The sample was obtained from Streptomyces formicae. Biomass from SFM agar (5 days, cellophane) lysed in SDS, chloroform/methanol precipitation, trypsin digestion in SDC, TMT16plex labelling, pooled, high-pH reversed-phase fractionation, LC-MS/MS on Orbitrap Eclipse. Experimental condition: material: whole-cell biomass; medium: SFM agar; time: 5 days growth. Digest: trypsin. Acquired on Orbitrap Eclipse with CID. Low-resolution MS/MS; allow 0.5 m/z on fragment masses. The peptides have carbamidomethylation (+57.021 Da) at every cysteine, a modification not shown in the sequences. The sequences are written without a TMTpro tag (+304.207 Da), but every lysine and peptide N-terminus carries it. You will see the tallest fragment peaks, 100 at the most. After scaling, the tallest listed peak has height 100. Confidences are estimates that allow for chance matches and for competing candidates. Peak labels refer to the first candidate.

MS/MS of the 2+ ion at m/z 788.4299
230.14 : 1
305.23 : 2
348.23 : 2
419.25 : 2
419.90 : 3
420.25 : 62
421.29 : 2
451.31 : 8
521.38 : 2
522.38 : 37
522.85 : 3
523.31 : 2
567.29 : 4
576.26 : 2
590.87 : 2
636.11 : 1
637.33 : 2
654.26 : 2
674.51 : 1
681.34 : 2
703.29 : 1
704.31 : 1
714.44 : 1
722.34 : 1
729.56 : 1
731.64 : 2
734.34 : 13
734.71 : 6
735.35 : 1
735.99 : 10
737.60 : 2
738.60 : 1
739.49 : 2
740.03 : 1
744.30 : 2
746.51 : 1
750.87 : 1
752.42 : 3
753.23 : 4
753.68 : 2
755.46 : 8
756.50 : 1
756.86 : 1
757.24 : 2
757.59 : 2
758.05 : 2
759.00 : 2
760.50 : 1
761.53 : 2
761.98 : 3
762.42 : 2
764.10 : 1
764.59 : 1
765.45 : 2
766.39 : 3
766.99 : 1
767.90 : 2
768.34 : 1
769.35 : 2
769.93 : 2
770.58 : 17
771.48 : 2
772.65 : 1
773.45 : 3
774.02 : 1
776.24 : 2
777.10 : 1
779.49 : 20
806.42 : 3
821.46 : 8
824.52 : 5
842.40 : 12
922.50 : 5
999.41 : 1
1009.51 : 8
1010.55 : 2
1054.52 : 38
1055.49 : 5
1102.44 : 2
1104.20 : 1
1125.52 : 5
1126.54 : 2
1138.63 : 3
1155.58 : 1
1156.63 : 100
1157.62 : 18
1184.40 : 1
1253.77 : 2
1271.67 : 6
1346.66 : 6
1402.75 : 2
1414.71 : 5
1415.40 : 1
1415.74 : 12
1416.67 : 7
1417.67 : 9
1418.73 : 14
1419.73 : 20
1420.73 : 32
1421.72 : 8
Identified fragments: {"451.31": "y1+ +K", "522.38": "y2+ +A", "734.34": "y4+ +PD", "821.46": "y5+ +S", "1009.51": "y7+ +ST", "1156.63": "y8+ +F", "420.25": "b1+ +N(+0.98)", "567.29": "b2+ +F", "654.26": "b3+ +S", "755.46": "b4+ +T", "842.40": "b5+ +S", "1054.52": "b7+ +PD", "1125.52": "b8+ +A", "1138.63": "y8-H2O+", "824.52": "b5-H2O+", "779.49": "prec-H2O++", "421.29": "b1+ M+1", "756.50": "b4+ M+1", "1010.55": "y7+ M+1", "1055.49": "b7+ M+1", "1126.54": "b8+ M+1", "1157.62": "y8+ M+1"}
Candidate: N(+0.98)FSTSPDAK [0.99]
Calculated mass: 1574.8437 Da; Intensity explained: 57%; Protein's organism: Streptomyces formicae; Observed mass: 1574.845 Da